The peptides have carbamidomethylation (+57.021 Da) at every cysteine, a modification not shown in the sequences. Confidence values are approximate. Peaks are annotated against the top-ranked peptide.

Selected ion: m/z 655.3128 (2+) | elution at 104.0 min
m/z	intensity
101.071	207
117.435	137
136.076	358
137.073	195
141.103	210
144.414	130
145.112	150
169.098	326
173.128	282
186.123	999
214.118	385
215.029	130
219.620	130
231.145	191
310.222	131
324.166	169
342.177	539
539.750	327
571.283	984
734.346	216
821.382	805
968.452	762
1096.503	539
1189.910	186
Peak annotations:
| m/z | ion |
|---|---|
| 101.071 | immonium Q |
| 136.076 | immonium Y |
| 186.123 | a2 |
| 214.118 | b2 |
| 324.166 | b3-H2O |
| 342.177 | b3 |
| 539.750 | y9-H2O(2+) |
| 571.283 | y5 |
| 734.346 | y6 |
| 821.382 | y7 |
| 968.452 | y8 |
| 1096.503 | y9 |
Putative peptide: NVQFSYPSRPD (high)
Modifications: none
Chemical formula: C58H84N16O19
Share of listed intensity explained: 74%
Backbone bonds with an ion: 5 of 10
Protein: Uncharacterized protein (LOC112283755, A9TKP2)

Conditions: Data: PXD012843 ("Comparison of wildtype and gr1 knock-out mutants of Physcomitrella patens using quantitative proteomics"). Material from Physcomitrium patens was analysed. The study asks how loss of the plastid/mitochondrial glutathione reductase GR1 affects the moss proteome and redox balance. Wild-type background (redox sensor line) and gr1 knockout protonema were metabolically labelled with 15N and mixed, under low light or after 1 h of high light, with one label swap per light condition. Conditions of this sample: material: protonema; treatment: low light; mixed genotypes: wild type background (plastid roGFP2 sensor line) and gr1 knockout. The proteins underwent trypsin digestion. Spectra from Q Exactive, fragmentation method HCD.